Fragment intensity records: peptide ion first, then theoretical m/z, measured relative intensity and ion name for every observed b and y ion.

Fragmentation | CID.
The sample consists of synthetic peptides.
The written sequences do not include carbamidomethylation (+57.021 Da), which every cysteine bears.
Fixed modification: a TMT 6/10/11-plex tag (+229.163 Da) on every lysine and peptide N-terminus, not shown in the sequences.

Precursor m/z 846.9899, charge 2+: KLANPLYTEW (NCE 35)
435.187: 1 "y3", 491.826: 13 "b5^2"
548.368: 33 "b6^2", 587.428: 6 "b1"
598.251: 2 "y4", 629.900: 64 "b7^2"
680.424: 44 "b8^2", 700.512: 5 "b2"
744.945: 100 "b9^2", 771.549: 8 "b3"
808.388: 12 "y6", 885.592: 28 "b4"
922.430: 2 "y7", 1095.729: 12 "b6"
1106.552: 1 "y9", 1258.792: 11 "b7"
1359.840: 2 "b8"

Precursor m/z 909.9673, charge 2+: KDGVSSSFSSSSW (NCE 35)
292.129: 2 "y2", 516.808: 10 "b6^2"
553.225: 2 "y5", 560.324: 21 "b7^2"
587.428: 12 "b1", 633.858: 36 "b8^2"
677.374: 28 "b9^2", 700.294: 3 "y6"
702.455: 100 "b2", 720.890: 39 "b10^2"
759.477: 6 "b3", 764.406: 29 "b11^2"
787.326: 2 "y7", 807.922: 37 "b12^2"
858.545: 22 "b4", 874.358: 2 "y8"
945.577: 7 "b5", 961.390: 3 "y9"
1032.609: 5 "b6", 1117.480: 13 "y11"
1119.641: 9 "b7", 1266.709: 12 "b8"
1353.741: 5 "b9", 1440.773: 3 "b10"
1527.806: 2 "b11"

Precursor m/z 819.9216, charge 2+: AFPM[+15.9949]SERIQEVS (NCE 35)
301.207: 21 "b1", 430.727: 2 "y7^2"
448.276: 22 "b2", 462.219: 3 "y4"
474.243: 4 "y8^2", 532.773: 3 "b7^2"
545.328: 5 "b3", 547.761: 6 "y9^2"
575.304: 9 "y5", 589.315: 7 "b8^2"
596.287: 2 "y10^2", 653.345: 13 "b9^2"
669.822: 2 "y11^2", 692.364: 2 "b4"
717.866: 60 "b10^2", 731.405: 24 "y6"
767.400: 100 "b11^2", 779.396: 45 "b5"
860.447: 4 "y7", 908.439: 10 "b6"
947.479: 3 "y8", 1094.515: 3 "y9"
1177.624: 1 "b8", 1191.567: 22 "y10"
1305.682: 2 "b9", 1338.636: 10 "y11"